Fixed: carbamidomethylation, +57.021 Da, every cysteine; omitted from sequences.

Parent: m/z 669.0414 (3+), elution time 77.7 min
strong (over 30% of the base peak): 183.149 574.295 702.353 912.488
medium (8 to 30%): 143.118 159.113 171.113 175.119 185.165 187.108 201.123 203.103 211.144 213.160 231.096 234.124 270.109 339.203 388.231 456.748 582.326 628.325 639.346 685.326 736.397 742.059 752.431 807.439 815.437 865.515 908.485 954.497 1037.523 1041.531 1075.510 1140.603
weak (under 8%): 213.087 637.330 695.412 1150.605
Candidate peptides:
- AVGPATAAILVEPIQGEGGVR [99%]
Theoretical neutral mass: 2004.1004 Da | Precursor error: +1.0 ppm | Backbone bonds with an ion: 11 of 20 | Source protein: Acetylornithine aminotransferase (argD, P59318) | Precursor neutral mass: 2004.102 Da
Peak identities: a2 at 143.118, b2 at 171.113, y1 at 175.119, internal-PI-CO at 183.149, internal-LV-CO at 185.165, internal-PI at 211.144, internal-LV at 213.160, internal-PIQ at 339.203, y4 at 388.231, y9++ at 456.748, y6 at 574.295, b8 at 639.346, y7-NH3 at 685.326, y7 at 702.353, b9 at 752.431, y8 at 815.437, b10 at 865.515, y9 at 912.488, y10 at 1041.531, y11 at 1140.603

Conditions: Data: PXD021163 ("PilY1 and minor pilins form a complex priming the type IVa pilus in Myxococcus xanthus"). The sample comes from Myxococcus xanthus DK 1622. Conditions of this sample: strain: DK1622 derivative. For digestion, trypsin was used. Measurements were performed with Q Exactive as the instrument.